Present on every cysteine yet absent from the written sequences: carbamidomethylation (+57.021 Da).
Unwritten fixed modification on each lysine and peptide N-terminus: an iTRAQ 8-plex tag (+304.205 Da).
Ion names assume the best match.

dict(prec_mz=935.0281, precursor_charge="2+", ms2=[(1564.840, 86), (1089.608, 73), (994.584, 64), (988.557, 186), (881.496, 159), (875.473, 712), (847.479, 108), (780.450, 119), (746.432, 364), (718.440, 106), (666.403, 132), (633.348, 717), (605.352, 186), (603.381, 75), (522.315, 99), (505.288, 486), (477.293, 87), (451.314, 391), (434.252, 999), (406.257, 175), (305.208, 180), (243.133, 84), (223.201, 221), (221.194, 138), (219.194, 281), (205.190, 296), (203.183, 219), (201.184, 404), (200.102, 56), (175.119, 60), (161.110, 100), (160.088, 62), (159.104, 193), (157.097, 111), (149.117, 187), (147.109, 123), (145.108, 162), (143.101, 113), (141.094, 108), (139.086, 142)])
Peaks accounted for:
mz,ion
451.314,y1+
666.403,y3+
780.450,y4+
881.496,y5+
994.584,y6+
434.252,b1+
505.288,b2+
633.348,b3+
746.432,b4+
875.473,b5+
988.557,b6+
1089.608,b7+
406.257,a1+
477.293,a2+
605.352,a3+
718.440,a4+
847.479,a5+
200.102,int(AQ)
243.133,int(LE)
ID: EAQLEITNSQK
Confidence: very high, 99%
Mods: only the fixed ones | Molecular formula: C66[13C]14H137N21[15N]2O27 | Intensity explained: 61% | Cleavages seen: 9 of 10 | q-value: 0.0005 | Precursor neutral mass: 1868.042 Da | Order not fixed by the main ion series: S9-Q10

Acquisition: The sample material stems from Phaeodactylum tricornutum. Experimental condition: material: cells. The peptides come from proteins digested with trypsin. Instrument used: LTQ Orbitrap Velos.